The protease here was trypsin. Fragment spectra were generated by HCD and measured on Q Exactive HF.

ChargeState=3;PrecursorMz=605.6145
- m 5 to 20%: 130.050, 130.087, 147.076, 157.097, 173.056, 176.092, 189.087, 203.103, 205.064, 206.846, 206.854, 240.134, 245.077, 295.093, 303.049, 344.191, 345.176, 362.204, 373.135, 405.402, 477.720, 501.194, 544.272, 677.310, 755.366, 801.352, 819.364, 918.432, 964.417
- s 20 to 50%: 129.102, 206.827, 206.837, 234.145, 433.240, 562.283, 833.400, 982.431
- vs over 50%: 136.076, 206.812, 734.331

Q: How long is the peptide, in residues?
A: The peptide is 17 residues long.

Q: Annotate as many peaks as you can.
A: 129.102 (a2), 130.087 (y1-NH3), 136.076 (imm Y), 157.097 (b2), 173.056 (GD internal), 205.064 (GM(ox) internal), 234.145 (y2), 240.134 (b3-CH4SO), 245.077 (DE internal), 344.191 (y3-H2O), 345.176 (y3-NH3), 362.204 (y3), 373.135 (GDEA internal), 433.240 (y4), 544.272 (y5-H2O), 562.283 (y5), 677.310 (y6), 734.331 (y7), 755.366 (b8-CH4SO), 801.352 (b8-H2O), 819.364 (b8), 833.400 (y8), 918.432 (b9-CH4SO), 964.417 (b9-H2O), 982.431 (b9)

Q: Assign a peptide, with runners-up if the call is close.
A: VGM(ox)GQKDSYVGDEAQSK (prob. 0.99)